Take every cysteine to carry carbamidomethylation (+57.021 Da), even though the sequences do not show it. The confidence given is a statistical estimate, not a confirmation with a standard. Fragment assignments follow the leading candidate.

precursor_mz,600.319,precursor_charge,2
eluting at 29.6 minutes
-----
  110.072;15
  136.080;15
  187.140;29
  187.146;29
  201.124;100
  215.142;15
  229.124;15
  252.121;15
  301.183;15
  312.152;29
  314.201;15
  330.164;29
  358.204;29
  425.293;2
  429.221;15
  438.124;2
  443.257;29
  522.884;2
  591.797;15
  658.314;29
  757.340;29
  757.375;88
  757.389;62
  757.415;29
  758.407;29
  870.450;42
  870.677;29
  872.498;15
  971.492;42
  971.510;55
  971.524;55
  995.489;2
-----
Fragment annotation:
  301.183 y3 +PGK
  358.204 y4 +G
  658.314 y7 +NDA
  757.389 y8 +V
  870.450 y9 +I
  971.510 y10 +T
  229.124 b2 +DI
  330.164 b3 +T
  443.257 b4 +I
  312.152 b3-H2O
  201.124 a2
  591.797 precursor-NH3^2
  187.146 IT-CO internal
  215.142 IT internal
  314.201 TIV internal
Sequence: DITIVNDAGPGK
Match confidence: firm
Could also be: nothing close
Modified residues: none; Molecular formula: C51H86N14O19; Calculated mass: 1198.6194 Da; Share of listed intensity explained: 55%; From protein: Pectinesterase (PME35_1, A0A438HDN6); Location: 314-325; Observed mass: 1198.623 Da

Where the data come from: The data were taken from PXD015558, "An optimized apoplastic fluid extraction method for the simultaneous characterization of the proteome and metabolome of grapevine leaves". This sample is of Vitis vinifera origin. The sample was digested using trypsin. The instrument used was TripleTOF 6600.